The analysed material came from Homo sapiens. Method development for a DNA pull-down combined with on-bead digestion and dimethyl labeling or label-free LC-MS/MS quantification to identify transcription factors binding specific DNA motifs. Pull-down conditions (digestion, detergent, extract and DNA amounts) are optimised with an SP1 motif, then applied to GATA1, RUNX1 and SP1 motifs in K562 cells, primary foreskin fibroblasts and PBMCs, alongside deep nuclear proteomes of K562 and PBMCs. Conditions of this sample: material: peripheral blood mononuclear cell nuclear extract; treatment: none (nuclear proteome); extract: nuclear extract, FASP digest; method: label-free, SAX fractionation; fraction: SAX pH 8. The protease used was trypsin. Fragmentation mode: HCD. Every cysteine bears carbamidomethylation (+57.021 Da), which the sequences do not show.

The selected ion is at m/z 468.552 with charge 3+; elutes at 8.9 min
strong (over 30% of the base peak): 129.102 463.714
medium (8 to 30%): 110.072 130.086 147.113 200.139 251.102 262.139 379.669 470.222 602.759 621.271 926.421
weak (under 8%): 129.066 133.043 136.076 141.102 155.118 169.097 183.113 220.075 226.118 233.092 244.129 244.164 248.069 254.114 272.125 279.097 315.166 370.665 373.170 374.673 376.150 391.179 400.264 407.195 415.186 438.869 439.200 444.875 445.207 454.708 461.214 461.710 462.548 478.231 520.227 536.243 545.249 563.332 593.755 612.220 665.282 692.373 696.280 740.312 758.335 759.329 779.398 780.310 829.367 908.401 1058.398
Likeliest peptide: AKDYPAHTEEDK
Match probability: 0.99
Modifications: none
Formula: C60H90N16O23
Calculated monoisotopic mass: 1402.6365 Da
Protein's organism: Homo sapiens
Neutral mass: 1402.634 Da
Order not shown by the fragments: none
Assignments:
110.072 imm H
129.102 y1-H2O
130.086 y1-NH3
136.076 imm Y
141.102 internal PA-CO
147.113 y1
169.097 internal PA
183.113 b2-NH3
200.139 b2
244.129 y2-H2O
251.102 internal DY-CO
262.139 y2
279.097 internal DY
315.166 b3
370.665 y6-H2O 2+
373.170 y3-H2O
376.150 internal DYP
379.669 y6 2+
391.179 y3
407.195 internal KDY
415.186 y7 2+
444.875 y11 3+
445.207 y11 3+ 13C
454.708 y8-H2O 2+
462.548 p-H2O 3+
463.714 y8 2+
478.231 b4
520.227 y4
536.243 y9-H2O 2+
545.249 y9 2+
593.755 y10-H2O 2+
602.759 y10 2+
621.271 y5
758.335 y6
829.367 y7
926.421 y8